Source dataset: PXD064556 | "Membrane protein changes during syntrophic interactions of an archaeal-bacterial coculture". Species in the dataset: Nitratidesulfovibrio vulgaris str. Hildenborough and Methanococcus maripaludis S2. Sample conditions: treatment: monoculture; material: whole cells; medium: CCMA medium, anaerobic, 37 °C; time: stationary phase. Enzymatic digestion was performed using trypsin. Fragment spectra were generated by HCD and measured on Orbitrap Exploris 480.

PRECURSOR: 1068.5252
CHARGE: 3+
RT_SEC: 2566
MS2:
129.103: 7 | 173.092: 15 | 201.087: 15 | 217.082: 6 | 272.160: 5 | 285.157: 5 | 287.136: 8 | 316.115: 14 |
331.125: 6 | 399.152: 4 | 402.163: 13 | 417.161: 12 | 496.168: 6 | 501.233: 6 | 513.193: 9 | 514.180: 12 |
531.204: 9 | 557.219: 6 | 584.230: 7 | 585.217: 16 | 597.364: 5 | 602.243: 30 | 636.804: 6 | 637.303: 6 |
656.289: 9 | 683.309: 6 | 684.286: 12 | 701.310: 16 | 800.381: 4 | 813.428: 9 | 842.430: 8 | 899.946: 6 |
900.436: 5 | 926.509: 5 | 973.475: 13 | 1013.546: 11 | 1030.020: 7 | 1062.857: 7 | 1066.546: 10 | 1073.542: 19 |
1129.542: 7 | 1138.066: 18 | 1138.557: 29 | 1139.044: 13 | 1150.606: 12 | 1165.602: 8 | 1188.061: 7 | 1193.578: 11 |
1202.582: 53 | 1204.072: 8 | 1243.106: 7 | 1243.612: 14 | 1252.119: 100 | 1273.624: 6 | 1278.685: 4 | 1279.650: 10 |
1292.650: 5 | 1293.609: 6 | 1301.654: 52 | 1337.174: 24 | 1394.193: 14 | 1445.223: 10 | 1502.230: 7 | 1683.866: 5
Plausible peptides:
1. AEDTNAVVEESLFDEFKEHSISEFFRK - very likely, 90%
Elemental formula: C143H211N35O49
Share of listed intensity explained: 80%
Cleavages seen: 18 of 26
Protein: Type 2 DNA topoisomerase 6 subunit B (top6B, Q6LYK2)
Location: 2-28
Species: Methanococcus maripaludis
Neutral mass: 3202.554 Da
Order not fixed by the main ion series: A1-E2, E15-K17, S22-K27
Fragment assignments:
* 129.103 = y1-H2O
* 173.092 = a2
* 201.087 = b2
* 217.082 = int DT
* 285.157 = int NAV
* 287.136 = int TNA
* 316.115 = b3
* 331.125 = int DTN
* 399.152 = b4-H2O
* 402.163 = int DTNA
* 417.161 = b4
* 513.193 = b5-H2O
* 514.180 = b5-NH3
* 531.204 = b5
* 584.230 = b6-H2O
* 585.217 = b6-NH3
* 602.243 = b6
* 683.309 = b7-H2O
* 684.286 = b7-NH3
* 701.310 = b7
* 800.381 = b8
* 813.428 = y6
* 842.430 = y13(2+)
* 899.946 = y14(2+)
* 926.509 = y7
* 973.475 = y15(2+)
* 1013.546 = y8
* 1030.020 = y16(2+)
* 1073.542 = y17(2+)
* 1129.542 = y18-NH3(2+)
* 1138.066 = y18(2+)
* 1150.606 = y9
* 1193.578 = y19-H2O(2+)
* 1202.582 = y19(2+)
* 1243.106 = y20-H2O(2+)
* 1243.612 = y20-NH3(2+)
* 1252.119 = y20(2+)
* 1279.650 = y10
* 1292.650 = y21-H2O(2+)
* 1301.654 = y21(2+)
* 1337.174 = y22(2+)
* 1394.193 = y23(2+)
* 1502.230 = y25(2+)
* 1683.866 = y13